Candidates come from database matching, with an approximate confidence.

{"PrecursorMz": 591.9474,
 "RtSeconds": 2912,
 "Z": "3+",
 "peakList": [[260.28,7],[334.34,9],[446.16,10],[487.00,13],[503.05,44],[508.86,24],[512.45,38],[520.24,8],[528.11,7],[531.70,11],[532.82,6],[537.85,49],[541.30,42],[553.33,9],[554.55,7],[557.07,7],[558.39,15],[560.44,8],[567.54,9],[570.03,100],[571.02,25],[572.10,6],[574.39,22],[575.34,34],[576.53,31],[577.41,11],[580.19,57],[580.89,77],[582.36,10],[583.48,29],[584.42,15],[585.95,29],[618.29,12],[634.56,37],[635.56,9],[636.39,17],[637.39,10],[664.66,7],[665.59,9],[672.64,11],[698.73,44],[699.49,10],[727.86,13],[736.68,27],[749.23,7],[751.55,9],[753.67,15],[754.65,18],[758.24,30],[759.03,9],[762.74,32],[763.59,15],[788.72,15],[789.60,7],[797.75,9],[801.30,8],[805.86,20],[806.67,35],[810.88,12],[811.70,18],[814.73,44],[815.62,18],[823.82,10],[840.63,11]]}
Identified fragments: 570.03 is y8^2; 537.85 is y12^3; 698.73 is y10^2; 814.73 is b12^2; 512.45 is y7^2; 634.56 is y9^2; 575.34 is y4; 762.74 is y11^2; 636.39 is b5; 618.29 is b5-18; 446.16 is y3; 664.66 is b10^2; 260.28 is y2
First choice: YSQKEDRYEEE(cam)IK [0.80]; or YSQKEDRYEE(cam)EIK [0.05]
Protein match: Tropomyosin alpha-1 chain (TPM1, P09493) | Residues: 214-226 | Species: Homo sapiens | Neutral mass: 1772.820 Da

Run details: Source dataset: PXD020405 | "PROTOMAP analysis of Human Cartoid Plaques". The sample material stems from Homo sapiens. Experimental condition: material: carotid atherosclerotic plaque tissue; clinical group: carotid atherosclerosis; method: SDS-PAGE in-gel tryptic digest, label-free LC-MS/MS; fraction: gel band 14. Proteolytic enzyme: trypsin. Fragmentation technique: CID. The fragment scans are low resolution (about ±0.5 m/z).